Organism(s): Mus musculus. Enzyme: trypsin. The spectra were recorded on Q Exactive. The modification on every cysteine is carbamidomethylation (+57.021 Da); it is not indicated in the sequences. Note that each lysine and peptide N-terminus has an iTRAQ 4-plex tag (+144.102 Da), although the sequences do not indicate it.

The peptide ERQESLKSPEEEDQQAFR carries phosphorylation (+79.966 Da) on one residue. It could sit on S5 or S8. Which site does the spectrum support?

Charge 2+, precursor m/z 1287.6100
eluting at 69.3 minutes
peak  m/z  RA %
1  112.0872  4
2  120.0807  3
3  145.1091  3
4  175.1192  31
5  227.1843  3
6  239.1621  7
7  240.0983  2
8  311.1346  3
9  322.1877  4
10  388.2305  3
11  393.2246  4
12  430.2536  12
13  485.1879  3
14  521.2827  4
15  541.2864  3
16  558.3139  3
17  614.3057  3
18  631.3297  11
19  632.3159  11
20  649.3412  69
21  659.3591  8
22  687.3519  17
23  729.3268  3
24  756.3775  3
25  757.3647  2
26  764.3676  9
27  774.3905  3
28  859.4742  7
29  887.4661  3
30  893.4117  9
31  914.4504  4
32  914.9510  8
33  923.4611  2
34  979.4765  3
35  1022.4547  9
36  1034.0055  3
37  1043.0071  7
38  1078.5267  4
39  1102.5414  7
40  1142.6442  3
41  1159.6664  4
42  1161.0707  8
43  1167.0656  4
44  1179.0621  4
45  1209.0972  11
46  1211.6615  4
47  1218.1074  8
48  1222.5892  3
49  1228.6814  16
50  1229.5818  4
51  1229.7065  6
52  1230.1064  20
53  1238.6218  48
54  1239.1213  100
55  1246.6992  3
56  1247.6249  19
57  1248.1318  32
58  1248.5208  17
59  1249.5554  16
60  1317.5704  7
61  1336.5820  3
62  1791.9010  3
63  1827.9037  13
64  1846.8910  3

The answer is S8, corresponding to ERQESLKS[+79.9663]PEEEDQQAFR. b5 at 774.3905, b6 at 887.4661 and b7 at 1159.6664 can be matched with the modification on S8, but not with it on S5.

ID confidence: 99%
Matched peaks:
- imm. R-NH3, 112.0872
- imm. F, 120.0807
- cleaved tag, 145.1091
- y1, 175.1192
- y2, 322.1877
- y3, 393.2246
- b2, 430.2536
- int. PEEE, 485.1879
- y4, 521.2827
- b3-NH3, 541.2864
- b3, 558.3139
- y5-NH3, 632.3159
- y5, 649.3412
- a4, 659.3591
- b4, 687.3519
- b5-H2O, 756.3775
- b5-NH3, 757.3647
- y6, 764.3676
- b5, 774.3905
- a6, 859.4742
- b6, 887.4661
- y7, 893.4117
- b13-H3PO4++, 914.4504
- b13-H3PO4++ isotope, 914.9510
- y8, 1022.4547
- b7-NH3, 1142.6442
- b7, 1159.6664
- b8-H3PO4, 1228.6814
- precursor-H3PO4++, 1238.6218
- precursor-H3PO4++ isotope, 1239.1213
- y11-H3PO4, 1317.5704
- b13-H3PO4, 1827.9037